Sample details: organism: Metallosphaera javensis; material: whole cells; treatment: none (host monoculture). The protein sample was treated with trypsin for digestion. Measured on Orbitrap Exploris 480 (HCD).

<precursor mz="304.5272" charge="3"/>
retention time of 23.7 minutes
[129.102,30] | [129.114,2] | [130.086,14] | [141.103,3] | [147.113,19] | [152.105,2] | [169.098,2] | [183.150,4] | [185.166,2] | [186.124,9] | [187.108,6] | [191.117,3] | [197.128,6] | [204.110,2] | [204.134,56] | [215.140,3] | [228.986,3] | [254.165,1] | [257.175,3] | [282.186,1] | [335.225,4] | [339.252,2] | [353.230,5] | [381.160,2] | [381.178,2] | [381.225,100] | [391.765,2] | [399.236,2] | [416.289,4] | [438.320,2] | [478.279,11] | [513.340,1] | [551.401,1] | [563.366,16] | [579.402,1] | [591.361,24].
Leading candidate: ELRPLVGK
Chance of being right: 0.99
Mods: none
Elemental formula: C41H74N12O11
Calculated mass: 910.5600 Da
Matched intensity: 85%
Bond coverage: 7 of 7
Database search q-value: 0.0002
Order taken from the database: none
Peak labels: 147.113 y1+ +K, 204.134 y2+ +G, 152.105 y3++ +V, 416.289 y4+ +L, 513.340 y5+ +P, 257.175 y5++, 335.225 y6++ +R, 391.765 y7++ +L, 399.236 b3+ +ELR, 129.102 y1-H2O+, 130.086 y1-NH3+, 186.124 y2-H2O+, 187.108 y2-NH3+, 381.225 b3-H2O+, 191.117 b3-H2O++, 478.279 b4-H2O+, 591.361 b5-H2O+, 215.140 a2+, 129.114 immonium R